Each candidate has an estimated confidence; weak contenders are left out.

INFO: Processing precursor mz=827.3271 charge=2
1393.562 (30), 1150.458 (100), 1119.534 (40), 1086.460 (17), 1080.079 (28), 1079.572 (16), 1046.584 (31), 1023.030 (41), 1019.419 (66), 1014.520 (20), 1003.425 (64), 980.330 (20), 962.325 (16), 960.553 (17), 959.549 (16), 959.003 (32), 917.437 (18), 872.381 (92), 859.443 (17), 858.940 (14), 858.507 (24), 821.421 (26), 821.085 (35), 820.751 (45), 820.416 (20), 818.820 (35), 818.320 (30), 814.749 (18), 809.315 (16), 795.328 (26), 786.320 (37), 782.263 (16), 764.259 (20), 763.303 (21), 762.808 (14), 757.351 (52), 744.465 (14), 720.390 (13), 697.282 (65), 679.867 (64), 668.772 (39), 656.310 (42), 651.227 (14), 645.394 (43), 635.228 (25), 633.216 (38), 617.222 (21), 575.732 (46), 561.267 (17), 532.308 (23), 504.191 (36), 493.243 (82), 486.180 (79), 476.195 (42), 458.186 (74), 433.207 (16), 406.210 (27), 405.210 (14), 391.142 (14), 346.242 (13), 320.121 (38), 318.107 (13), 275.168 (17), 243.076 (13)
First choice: EMGWM[+15.9949]MDTYSMQK (prob. 60%); or EMGWMM[+15.9949]DTYSMQK (prob. 35%)
Positional isomers that this scan does not fully resolve.
Protein: Glutamate dehydrogenase (NEF87_004432, A0ABY6HZ48); Organism: Candidatus Lokiarchaeum; Observed mass: 1652.640 Da
Fragment ions (best match): b2-H2O = 243.08; y2 = 275.17; b3 = 318.11; internal GWM[+15.9949] = 391.14; y3 = 406.21; a4 = 476.20; b4-H2O = 486.18; y4 = 493.24; b4 = 504.19; y9²⁺ = 575.73; b5-H2O = 633.22; b5 = 651.23; y5 = 656.31; y10²⁺ = 668.77; y11²⁺ = 697.28; y6 = 757.35; y12²⁺ = 762.81; y12²⁺ M+1 = 763.30; b6-H2O = 764.26; b6 = 782.26; parent-CH4SO²⁺ = 795.33; parent-H2O²⁺ = 818.32; parent-NH3²⁺ = 818.82; y7 = 872.38; b8-H2O = 980.33; y8 = 1003.43; y9-CH4SO = 1086.46; y9 = 1150.46; y11 = 1393.56

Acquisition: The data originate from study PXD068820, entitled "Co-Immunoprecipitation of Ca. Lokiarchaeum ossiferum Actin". The specimen is from Candidatus Lokiarchaeum ossiferum. Experimental condition: material: formaldehyde-crosslinked cell lysate; treatment: IgG beads (control); extract: immunoprecipitation, on-bead digest. Proteins were proteolysed with trypsin. The measurements were made on timsTOF HT.